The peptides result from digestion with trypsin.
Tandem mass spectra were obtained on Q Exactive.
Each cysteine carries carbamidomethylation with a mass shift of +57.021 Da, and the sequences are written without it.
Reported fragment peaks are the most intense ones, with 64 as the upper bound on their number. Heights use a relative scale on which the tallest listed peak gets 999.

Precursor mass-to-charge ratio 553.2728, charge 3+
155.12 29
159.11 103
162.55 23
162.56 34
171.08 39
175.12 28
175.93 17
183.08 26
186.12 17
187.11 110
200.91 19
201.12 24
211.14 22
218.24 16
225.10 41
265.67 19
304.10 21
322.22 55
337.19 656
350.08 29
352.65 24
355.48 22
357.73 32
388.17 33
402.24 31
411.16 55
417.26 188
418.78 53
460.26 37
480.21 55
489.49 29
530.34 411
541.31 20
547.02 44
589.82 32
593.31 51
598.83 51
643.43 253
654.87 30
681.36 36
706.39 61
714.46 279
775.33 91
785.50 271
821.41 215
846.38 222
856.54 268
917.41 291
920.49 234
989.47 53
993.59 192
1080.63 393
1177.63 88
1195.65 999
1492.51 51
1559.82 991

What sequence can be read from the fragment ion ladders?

Charge 3+ and m/z 553.2728 put the neutral mass of the precursor at 1656.797 Da.

We read the y series from the C-terminus, starting from water plus a proton (19.018):
y(n) 417.26: +398.24 = residues not identified by this step
y(n) 530.34: +113.08 = L/I
y(n) 643.43: +113.09 = L/I
y(n) 714.46: +71.03 = A
y(n) 785.50: +71.04 = A
y(n) 856.54: +71.04 = A
y(n) 993.59: +137.05 = H
y(n) 1080.63: +87.04 = S
y(n) 1195.65: +115.02 = D
MH+ - last y ion: 462.15 = residues not identified by this step

Reading the b ions from the N-terminus, with a proton (1.007) as the start:
b(n) 183.08: +182.07 = residues not identified by this step
b(n) 350.08: +167.00 = S(+79.97)

Between the cleavages of b 350.08 and y 1195.65, by the precursor mass: 113.08 = L/I

These singly charged ions give only part of the sequence: <gap 182.07>S(ph)LDSHAAALL<gap 398.24>. Each L may be isoleucine.

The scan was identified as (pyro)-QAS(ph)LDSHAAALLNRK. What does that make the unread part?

(pyro)-QA weighs 182.069, for the gap of 182.07.
NRK weighs 398.239, for the gap of 398.24.
Total: 1656.798 Da calculated, 1656.797 Da from the precursor.

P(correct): 99%
Matched peaks: {"183.08": "b2", "225.10": "int(SH)", "265.67": "y4^2", "322.22": "y5^2", "350.08": "b3", "352.65": "b7-98^2", "357.73": "y6^2", "388.17": "b8-98^2", "411.16": "int(DSHA)", "417.26": "y3", "480.21": "b5-98", "530.34": "y4", "589.82": "y11-17^2", "643.43": "y5", "654.87": "y12^2", "714.46": "y6", "775.33": "b8-98", "785.50": "y7", "846.38": "b9-98", "856.54": "y8", "917.41": "b10-98", "993.59": "y9", "1080.63": "y10", "1177.63": "y11-18", "1195.65": "y11"}